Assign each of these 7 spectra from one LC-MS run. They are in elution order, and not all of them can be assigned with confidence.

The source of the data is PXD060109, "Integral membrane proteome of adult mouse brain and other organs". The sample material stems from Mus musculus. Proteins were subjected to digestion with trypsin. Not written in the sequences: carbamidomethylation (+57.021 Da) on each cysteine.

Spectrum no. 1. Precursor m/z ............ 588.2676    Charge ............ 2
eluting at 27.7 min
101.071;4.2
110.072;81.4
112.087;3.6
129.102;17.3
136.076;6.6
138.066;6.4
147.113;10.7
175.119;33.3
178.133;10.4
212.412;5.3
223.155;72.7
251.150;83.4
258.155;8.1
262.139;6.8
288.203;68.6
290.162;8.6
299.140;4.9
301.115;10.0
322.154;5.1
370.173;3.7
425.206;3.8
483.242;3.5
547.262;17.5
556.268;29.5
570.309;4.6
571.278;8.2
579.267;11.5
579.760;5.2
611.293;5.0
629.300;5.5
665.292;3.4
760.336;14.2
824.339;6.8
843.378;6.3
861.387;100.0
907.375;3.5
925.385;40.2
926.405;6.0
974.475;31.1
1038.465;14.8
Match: HLTMQNEM[Oxidation]R
Estimated confidence: 99%
Mods: oxidation on M8
Molecular formula: C46H78N16O16S2
Intensity explained: 73%
Fragment ions: immonium Q = 101.071, immonium H = 110.072, immonium R-NH3 = 112.087, y1 = 175.119, a2 = 223.155, b2 = 251.150, y2-CH4SO = 258.155, y2 = 322.154, b4 = 483.242, precursor-CH4SO^2 = 556.268, precursor-H2O^2 = 579.267, precursor-NH3^2 = 579.760, b5 = 611.293, y5-CH4SO = 629.300, y6-CH4SO = 760.336, y6 = 824.339, y7-CH4SO = 861.387, y7-H2O = 907.375, y7 = 925.385, y8-CH4SO = 974.475, y8 = 1038.465

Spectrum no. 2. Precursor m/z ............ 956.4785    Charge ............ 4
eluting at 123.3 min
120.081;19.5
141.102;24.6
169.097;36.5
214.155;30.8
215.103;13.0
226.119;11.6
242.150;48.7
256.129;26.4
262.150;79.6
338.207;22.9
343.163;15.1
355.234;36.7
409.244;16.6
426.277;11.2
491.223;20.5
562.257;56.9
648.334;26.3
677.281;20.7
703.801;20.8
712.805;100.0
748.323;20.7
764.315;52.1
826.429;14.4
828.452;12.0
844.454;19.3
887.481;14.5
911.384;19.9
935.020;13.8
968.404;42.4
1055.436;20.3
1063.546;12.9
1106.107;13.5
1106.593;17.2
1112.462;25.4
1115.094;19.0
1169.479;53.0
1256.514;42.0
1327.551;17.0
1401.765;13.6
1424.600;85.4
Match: QLIASLDSPQLSQVHGVIQVDVAPASGGSGFSDAGGDSR
Estimated confidence: 99%
Mods: none
Molecular formula: C162H260N48O59
Intensity explained: 90%
Fragment ions: immonium F = 120.081, int AP-CO = 141.102, int AP = 169.097, a2 = 214.155, int VD = 215.103, int PQ = 226.119, b2 = 242.150, int PAS = 256.129, y2 = 262.150, b3-NH3 = 338.207, int QVD = 343.163, b3 = 355.234, b4-NH3 = 409.244, y5 = 491.223, y6 = 562.257, y7 = 677.281, y16-H2O^2 = 703.801, y16^2 = 712.805, y17^2 = 748.323, y8 = 764.315, b8 = 828.452, b17^2 = 887.481, y9 = 911.384, b18-H2O^2 = 935.020, y10 = 968.404, y11 = 1055.436, b21-NH3^2 = 1106.593, y12 = 1112.462, b21^2 = 1115.094, y13 = 1169.479, y14 = 1256.514, y15 = 1327.551, y16 = 1424.600

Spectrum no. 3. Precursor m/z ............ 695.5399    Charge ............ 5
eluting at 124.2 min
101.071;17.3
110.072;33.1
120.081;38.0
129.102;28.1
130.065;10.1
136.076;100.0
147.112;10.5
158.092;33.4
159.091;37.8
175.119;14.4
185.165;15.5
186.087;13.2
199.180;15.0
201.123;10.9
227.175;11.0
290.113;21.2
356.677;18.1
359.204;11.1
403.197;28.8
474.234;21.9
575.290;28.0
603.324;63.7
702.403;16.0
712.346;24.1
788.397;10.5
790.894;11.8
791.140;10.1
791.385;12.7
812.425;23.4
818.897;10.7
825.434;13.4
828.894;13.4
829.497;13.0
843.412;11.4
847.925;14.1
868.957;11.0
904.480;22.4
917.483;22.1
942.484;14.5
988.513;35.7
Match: NAQGKDQM[Oxidation]WYEDALASNHAIILYLHGNAGTR
Estimated confidence: 90%
Mods: oxidation on M8
Molecular formula: C151H229N45O48S
Intensity explained: 52%
Fragment ions: immonium Q = 101.071, immonium H = 110.072, immonium Y = 136.076, a2 = 158.092, immonium W = 159.091, y1 = 175.119, b2 = 186.087, int II-CO = 199.180, int II = 227.175, y7^2 = 356.677, y6 = 575.290, y17^3 = 603.324, y7 = 712.346, y8 = 825.434, y16^2 = 868.957, y17^2 = 904.480

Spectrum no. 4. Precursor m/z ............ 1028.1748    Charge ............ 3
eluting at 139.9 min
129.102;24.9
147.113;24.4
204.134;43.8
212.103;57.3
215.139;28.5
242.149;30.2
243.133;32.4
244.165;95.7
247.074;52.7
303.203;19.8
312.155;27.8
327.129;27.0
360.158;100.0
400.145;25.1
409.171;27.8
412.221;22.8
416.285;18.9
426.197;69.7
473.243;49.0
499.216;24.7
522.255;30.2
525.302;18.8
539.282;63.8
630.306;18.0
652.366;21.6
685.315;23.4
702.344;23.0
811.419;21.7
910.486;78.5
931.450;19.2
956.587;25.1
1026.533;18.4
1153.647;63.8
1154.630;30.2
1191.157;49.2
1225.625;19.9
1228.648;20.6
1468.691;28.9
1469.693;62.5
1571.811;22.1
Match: DSNTVLLPSNPSDVTSMVAQAM[Oxidation]GVYGALTK
Estimated confidence: 60%
Fragment ions: y1-H2O = 129.102, y1 = 147.113, b4-H2O = 400.145, b5-H2O = 499.216, b6 = 630.306, y6 = 652.366, y10 = 1026.533, b12 = 1225.625
Apparently also in the isolation window: NPDVLYPSLNIGSFDLAIPEKIDDLVPK/3 at m/z 1028.22, with b2 = 212.103, y2 = 244.165, b3 = 327.129, b4 = 426.197, b5 = 539.282, b6 = 702.344, y10 = 1153.647

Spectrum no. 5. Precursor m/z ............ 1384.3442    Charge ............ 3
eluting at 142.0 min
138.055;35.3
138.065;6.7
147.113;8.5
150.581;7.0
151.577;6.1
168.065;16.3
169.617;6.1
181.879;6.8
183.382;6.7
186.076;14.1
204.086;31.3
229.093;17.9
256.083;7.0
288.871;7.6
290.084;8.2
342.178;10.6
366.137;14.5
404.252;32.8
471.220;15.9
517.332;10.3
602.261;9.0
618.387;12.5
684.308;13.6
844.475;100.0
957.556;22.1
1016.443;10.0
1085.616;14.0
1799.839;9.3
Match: NNIEMVEEGISTCENLQDFLLSSNSLQQLPETIGSLK
Estimated confidence: 90%
Mods: only the fixed ones
Molecular formula: C176H288N46O65S2
Intensity explained: 60%
Fragment ions: y1 = 147.113, b2 = 229.093, b3 = 342.178, y4 = 404.252, b4 = 471.220, y5 = 517.332, b5 = 602.261, y6 = 618.387, b6-NH3 = 684.308, y8 = 844.475, y9 = 957.556, b9 = 1016.443, y10 = 1085.616

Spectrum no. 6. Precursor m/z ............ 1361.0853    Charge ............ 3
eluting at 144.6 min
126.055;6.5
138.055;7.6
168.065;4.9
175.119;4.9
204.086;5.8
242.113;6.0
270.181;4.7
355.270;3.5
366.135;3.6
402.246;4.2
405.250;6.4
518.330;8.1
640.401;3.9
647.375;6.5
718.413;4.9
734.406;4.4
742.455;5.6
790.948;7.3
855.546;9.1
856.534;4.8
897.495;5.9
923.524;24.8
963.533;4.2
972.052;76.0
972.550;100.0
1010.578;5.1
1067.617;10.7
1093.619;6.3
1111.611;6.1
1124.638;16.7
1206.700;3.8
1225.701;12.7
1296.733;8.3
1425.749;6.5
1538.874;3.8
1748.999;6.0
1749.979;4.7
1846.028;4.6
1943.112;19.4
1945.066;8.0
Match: VLGISGLQELTLENLEVTGTAPPPLLEATGPDLNILNLR
Estimated confidence: 90%
Mods: none
Molecular formula: C182H306N46O59
Intensity explained: 83%
Fragment ions: y1 = 175.119, b3 = 270.181, y3 = 402.246, int PPPL = 405.250, int PPPLL = 518.330, b7 = 640.401, int PPPLLE = 647.375, y6 = 742.455, y7 = 855.546, b9 = 897.495, y17^2 = 923.524, y18-NH3^2 = 963.533, y18^2 = 972.052, y18^2+i = 972.550, b10 = 1010.578, y9 = 1067.617, b11-H2O = 1093.619, y10 = 1124.638, b12-H2O = 1206.700, y11 = 1225.701, y12 = 1296.733, y13 = 1425.749, y14 = 1538.874, y16 = 1748.999, y17 = 1846.028, y18 = 1943.112

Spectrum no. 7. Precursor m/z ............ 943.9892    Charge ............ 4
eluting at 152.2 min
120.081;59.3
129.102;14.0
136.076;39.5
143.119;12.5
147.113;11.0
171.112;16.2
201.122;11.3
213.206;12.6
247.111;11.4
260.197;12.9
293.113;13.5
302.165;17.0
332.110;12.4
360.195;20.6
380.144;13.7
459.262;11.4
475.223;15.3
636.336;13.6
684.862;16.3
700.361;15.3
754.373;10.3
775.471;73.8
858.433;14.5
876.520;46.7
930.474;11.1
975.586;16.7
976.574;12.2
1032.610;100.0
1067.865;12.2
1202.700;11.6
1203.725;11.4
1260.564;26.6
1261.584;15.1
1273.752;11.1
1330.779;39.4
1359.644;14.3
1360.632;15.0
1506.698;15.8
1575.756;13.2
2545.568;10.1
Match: IAVDGPFGTASEDVFSYEVVM[Oxidation]LVGAGIGVTPFASILK
Estimated confidence: 90%
Mods: oxidation on M21
Molecular formula: C174H270N38O53S
Intensity explained: 80%
Fragment ions: immonium F = 120.081, y1-H2O = 129.102, immonium Y = 136.076, int AV-CO = 143.119, y1 = 147.113, int AV = 171.112, int VT = 201.122, int VM[Oxidation] = 247.111, y2 = 260.197, int YE = 293.113, int SED = 332.110, int VM[Oxidation]L = 360.195, int SYE = 380.144, int VVM[Oxidation]L = 459.262, int EVVM[Oxidation] = 475.223, b7 = 700.361, y7 = 775.471, b9 = 858.433, y8 = 876.520, y9 = 975.586, y10 = 1032.610, y12 = 1202.700, b13 = 1260.564, y13 = 1273.752, y14 = 1330.779, b14 = 1359.644, b15 = 1506.698